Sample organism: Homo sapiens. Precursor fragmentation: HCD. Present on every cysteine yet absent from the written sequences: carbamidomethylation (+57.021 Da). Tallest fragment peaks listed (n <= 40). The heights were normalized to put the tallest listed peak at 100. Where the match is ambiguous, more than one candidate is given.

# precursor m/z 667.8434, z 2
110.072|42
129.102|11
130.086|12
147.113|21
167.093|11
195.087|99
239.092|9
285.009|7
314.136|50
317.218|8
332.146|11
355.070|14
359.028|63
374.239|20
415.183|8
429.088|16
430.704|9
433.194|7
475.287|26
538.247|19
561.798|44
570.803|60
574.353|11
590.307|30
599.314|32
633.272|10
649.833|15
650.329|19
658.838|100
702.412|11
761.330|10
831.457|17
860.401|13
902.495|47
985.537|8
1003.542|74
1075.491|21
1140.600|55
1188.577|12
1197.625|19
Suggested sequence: HGHTAEQVTGGIK - 99%
Precursor error: -1.2 ppm; Explained intensity: 87%; Bonds covered: 12 of 12; Source protein: Platelet-activating factor acetylhydrolase IB subunit alpha1 (PAFAH1B3, Q15102); Residues the ladder does not order: none
Assignments:
| m/z | ion |
|---|---|
| 147.113 | y_1+ |
| 317.218 | y_3+ |
| 374.239 | y_4+ |
| 475.287 | y_5+ |
| 574.353 | y_6+ |
| 702.412 | y_7+ |
| 831.457 | y_8+ |
| 902.495 | y_9+ |
| 1003.542 | y_10+ |
| 1140.600 | y_11+ |
| 570.803 | y_11++ |
| 1197.625 | y_12+ |
| 599.314 | y_12++ |
| 195.087 | b_2+ |
| 332.146 | b_3+ |
| 433.194 | b_4+ |
| 633.272 | b_6+ |
| 761.330 | b_7+ |
| 860.401 | b_8+ |
| 430.704 | b_8++ |
| 1075.491 | b_11+ |
| 538.247 | b_11++ |
| 1188.577 | b_12+ |
| 129.102 | y_1-H2O+ |
| 130.086 | y_1-NH3+ |
| 985.537 | y_10-H2O+ |
| 561.798 | y_11-H2O++ |
| 590.307 | y_12-H2O++ |
| 314.136 | b_3-H2O+ |
| 415.183 | b_4-H2O+ |
| 167.093 | a_2+ |
| 658.838 | prec-H2O++ |
| 110.072 | immonium H |